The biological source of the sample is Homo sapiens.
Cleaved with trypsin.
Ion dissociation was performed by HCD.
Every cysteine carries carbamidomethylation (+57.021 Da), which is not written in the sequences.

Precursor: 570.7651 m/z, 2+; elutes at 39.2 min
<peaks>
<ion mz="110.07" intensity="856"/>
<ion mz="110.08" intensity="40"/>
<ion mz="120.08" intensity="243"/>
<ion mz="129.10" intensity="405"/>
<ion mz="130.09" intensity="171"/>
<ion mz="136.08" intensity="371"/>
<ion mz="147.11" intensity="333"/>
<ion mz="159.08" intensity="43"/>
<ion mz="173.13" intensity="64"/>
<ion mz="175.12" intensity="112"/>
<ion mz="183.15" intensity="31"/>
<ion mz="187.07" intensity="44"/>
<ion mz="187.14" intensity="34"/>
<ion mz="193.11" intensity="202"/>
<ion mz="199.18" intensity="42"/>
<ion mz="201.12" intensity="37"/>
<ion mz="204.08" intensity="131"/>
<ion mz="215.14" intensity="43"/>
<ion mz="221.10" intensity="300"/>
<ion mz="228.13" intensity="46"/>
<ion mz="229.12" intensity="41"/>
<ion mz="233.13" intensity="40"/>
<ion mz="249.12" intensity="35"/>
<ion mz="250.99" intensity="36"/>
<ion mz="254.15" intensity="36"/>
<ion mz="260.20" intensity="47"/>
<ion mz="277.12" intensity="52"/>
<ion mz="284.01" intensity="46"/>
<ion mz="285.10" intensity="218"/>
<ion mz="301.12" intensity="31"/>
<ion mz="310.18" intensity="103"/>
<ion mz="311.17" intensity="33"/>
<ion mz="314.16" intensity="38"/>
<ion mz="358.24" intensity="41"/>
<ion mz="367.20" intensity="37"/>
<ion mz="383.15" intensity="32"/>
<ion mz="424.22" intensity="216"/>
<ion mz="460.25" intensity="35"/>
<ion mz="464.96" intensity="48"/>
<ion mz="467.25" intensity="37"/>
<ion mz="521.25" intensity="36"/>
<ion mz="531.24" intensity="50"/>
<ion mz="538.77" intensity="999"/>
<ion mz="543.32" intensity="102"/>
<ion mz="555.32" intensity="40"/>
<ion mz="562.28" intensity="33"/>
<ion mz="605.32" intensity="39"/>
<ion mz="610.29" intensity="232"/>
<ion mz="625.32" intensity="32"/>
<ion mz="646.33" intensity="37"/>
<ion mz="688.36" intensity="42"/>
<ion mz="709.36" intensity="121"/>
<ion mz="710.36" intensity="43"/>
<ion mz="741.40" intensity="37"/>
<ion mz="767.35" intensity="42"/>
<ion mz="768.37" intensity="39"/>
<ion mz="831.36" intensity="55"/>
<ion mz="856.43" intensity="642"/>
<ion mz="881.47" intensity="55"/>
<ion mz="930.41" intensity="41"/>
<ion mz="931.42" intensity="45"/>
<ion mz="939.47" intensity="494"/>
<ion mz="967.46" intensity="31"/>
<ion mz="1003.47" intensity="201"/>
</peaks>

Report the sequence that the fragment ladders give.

The precursor has m/z 570.7651 and charge 2+, which gives a neutral mass of 1139.516 Da.

y ladder, starting at 19.018 for water plus a proton, read from the C-terminus:
y1 147.11: +128.09 = K
y2 310.18: +163.07 = Y
y3 367.20: +57.02 = G
y4 424.22: +57.02 = G
y5 610.29: +186.07 = W
y6 709.36: +99.07 = V
y7 856.43: +147.07 = F
y8 1003.47: +147.04 = M(+15.99)
Spacing between the final y ion and MH+: 137.05 = H

b ladder (N-terminus first), start = proton (1.007):
b2 285.10: +284.09 = a gap that fits H + M(+15.99) (order open)
b4 531.24: +246.14 = a gap that fits F + V (order open)
b? 831.36: +300.12 = a gap that fits H + Y, or N + W (order open)
Gap from the last b ion to MH+ - H2O: 291.15 = a gap that fits K + Y (order open)

The peptide that matches is HM[Oxidation]FVWGGYK, with a calculated mass of 1139.522 Da.

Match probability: 99%
Ion assignments: precursor-CH4SO²⁺ (538.77) | immonium H (110.07) | y7 (856.43) | y8-CH4SO (939.47) | y1-H2O (129.10) | immonium Y (136.08) | y1 (147.11) | b2-CH4SO (221.10) | immonium F (120.08) | y5 (610.29) | b2 (285.10) | y4 (424.22) | y8 (1003.47) | y1-NH3 (130.09) | y6 (709.36) | y2 (310.18) | b7 (831.36) | b4 (531.24) | y3 (367.20)